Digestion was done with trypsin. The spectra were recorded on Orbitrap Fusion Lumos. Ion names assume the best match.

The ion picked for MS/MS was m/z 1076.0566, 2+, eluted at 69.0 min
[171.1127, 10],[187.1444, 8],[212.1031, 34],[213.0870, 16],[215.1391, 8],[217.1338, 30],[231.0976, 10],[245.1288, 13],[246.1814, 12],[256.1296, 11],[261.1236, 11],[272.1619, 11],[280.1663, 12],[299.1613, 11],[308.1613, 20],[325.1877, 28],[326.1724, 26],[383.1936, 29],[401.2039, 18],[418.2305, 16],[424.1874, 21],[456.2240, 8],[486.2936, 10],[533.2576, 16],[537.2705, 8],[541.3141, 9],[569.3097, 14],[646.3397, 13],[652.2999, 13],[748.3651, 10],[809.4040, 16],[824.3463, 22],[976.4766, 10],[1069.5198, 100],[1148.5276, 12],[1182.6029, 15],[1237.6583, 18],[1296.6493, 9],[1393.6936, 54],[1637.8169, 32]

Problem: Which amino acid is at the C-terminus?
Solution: It is lysine (K).

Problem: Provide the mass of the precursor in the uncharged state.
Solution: In daltons, 2150.099, from (m/z − 1.00728) × 2.

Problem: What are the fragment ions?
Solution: 246.18 (y2), 418.23 (y4), 533.26 (y5), 646.34 (y6), 809.40 (y7), 1069.52 (y9), 1182.60 (y10), 1296.65 (y11), 1393.69 (y12), 1637.82 (y14), 231.10 (b2), 401.20 (b4), 213.09 (b2-H2O), 326.17 (b3-H2O), 383.19 (b4-H2O), 171.11 (internal LG), 187.14 (internal TL-CO), 212.10 (internal PN), 215.14 (internal TL), 217.13 (internal PF-CO), 245.13 (internal PF), 261.12 (internal PY), 272.16 (internal TLG), 325.19 (internal PNL), 424.19 (internal PYY), 456.22 (internal PFPN), 537.27 (internal LPYY), 569.31 (internal PFPNL), 652.30 (internal PYYID), 748.37 (internal PNLPYY)

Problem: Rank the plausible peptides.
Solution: ETLGLPFPNLPYYIDGDVK
Posterior probability: 99%

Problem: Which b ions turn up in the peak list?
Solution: b2 and b4.